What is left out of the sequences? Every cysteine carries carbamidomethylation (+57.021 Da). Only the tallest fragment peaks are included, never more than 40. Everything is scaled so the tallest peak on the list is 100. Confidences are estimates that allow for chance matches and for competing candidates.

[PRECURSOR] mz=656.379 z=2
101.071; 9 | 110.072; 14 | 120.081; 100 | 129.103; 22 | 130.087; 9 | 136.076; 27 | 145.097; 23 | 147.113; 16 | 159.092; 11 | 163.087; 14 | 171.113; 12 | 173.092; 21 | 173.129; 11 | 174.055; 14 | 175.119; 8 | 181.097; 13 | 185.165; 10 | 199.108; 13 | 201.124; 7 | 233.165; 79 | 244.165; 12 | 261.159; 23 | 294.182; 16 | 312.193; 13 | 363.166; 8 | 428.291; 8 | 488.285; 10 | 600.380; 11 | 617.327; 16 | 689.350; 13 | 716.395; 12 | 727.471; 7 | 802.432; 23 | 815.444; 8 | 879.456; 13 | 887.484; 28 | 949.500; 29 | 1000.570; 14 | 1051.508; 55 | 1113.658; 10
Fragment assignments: 147.11 is y1 +K; 887.48 is y9; 1000.57 is y10 +I; 1113.66 is y11 +L; 199.11 is b2 +PT; 312.19 is b3 +L; 129.10 is y1-H2O; 130.09 is y1-NH3; 181.10 is b2-H2O; 294.18 is b3-H2O; 171.11 is a2
Leading candidate: PTLIGTEPSLGVK [strong, 90%]
PTMs: none
Cleavages seen: 4 of 12
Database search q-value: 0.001
Source protein: Branched-chain-amino-acid aminotransferase (BCAT1, A0A8V0YKJ7)
Protein positions: 183-195
Species: Gallus gallus
Measured neutral mass: 1310.743 Da

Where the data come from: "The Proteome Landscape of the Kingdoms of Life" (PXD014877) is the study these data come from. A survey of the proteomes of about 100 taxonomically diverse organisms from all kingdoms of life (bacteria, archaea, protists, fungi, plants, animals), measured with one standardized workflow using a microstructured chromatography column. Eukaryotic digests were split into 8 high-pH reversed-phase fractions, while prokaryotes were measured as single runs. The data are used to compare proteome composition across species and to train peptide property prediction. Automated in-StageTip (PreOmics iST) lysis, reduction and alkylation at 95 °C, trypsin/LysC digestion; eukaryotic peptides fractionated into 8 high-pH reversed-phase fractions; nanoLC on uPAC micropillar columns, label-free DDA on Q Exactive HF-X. Conditions of this sample: organism: Gallus gallus; fraction: high-pH fraction 7. Proteins were subjected to digestion with trypsin. The technique used to fragment the peptides was HCD.